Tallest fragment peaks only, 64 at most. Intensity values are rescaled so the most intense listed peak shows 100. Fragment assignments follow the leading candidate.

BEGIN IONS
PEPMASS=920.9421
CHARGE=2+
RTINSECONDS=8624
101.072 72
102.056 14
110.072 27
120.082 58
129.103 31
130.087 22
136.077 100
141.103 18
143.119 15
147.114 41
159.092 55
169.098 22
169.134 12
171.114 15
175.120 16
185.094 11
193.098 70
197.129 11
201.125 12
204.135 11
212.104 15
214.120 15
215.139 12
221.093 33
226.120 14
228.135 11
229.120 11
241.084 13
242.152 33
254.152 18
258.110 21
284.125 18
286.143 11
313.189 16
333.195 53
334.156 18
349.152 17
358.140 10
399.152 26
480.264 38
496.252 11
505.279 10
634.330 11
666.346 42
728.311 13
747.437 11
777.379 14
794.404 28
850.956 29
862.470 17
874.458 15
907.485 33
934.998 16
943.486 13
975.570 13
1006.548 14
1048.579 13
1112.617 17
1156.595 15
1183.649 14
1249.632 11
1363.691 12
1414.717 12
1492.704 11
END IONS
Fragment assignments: [(147.114, "y1 +K"), (333.195, "y2 +W"), (480.264, "y3 +F"), (666.346, "y4 +W"), (794.404, "y5 +Q"), (907.485, "y6 +I"), (1006.548, "y7 +V"), (1249.632, "y9 +DQ"), (1363.691, "y10 +N"), (221.093, "b2 +GY"), (349.152, "b3 +Q"), (129.103, "y1-H2O"), (130.087, "y1-NH3"), (777.379, "y5-NH3"), (193.098, "a2"), (228.135, "int. QV"), (242.152, "int. IQ"), (258.110, "int. QE"), (334.156, "int. WF"), (358.140, "int. NDQ"), (101.072, "Imm-Q"), (102.056, "Imm-E"), (120.082, "Imm-F"), (136.077, "Imm-Y"), (159.092, "Imm-W")]
Peptide candidates: {"GYQENDQVIQWFWK": "very strong, 99%"}
Monoisotopic mass: 1839.8580 Da; Precursor mass error: +6.3 ppm; Share of listed intensity explained: 60%; Protein: E3 ubiquitin-protein ligase (RSP5, Q59Y21); Protein's organism: Candida albicans; Order not shown by the fragments: G1-Y2, D6-Q7

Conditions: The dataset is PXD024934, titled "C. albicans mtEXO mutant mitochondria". The biological material was derived from Candida albicans. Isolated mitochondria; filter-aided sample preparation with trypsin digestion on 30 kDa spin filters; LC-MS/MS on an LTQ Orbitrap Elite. Conditions of this sample: material: isolated mitochondria; extract: FASP trypsin digest. Peptides were produced with trypsin as the protease. Spectra from LTQ Orbitrap Elite, fragmentation method HCD.